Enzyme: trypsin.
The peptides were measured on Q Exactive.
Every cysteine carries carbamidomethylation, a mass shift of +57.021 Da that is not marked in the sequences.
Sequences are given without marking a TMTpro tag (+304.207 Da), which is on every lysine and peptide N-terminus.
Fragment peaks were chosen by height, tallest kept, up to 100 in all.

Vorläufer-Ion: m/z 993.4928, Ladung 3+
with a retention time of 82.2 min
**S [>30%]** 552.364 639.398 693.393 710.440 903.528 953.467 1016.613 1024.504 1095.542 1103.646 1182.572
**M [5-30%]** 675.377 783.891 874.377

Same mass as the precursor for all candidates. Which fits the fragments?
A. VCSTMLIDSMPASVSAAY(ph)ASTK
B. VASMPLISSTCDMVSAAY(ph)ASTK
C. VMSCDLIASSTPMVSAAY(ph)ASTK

The answer is VASMPLISSTCDMVSAAY(ph)ASTK, option B. In terms of matched b and y ions, the counts are 7 for A, 11 for B and 7 for C.

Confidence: 0.99
Fragment ions: 552.364 [y2], 639.398 [y3], 675.377 [b4-H2O], 693.393 [b4], 710.440 [y4], 903.528 [b6], 953.467 [y5], 1016.613 [b7], 1024.504 [y6], 1095.542 [y7], 1103.646 [b8], 1182.572 [y8]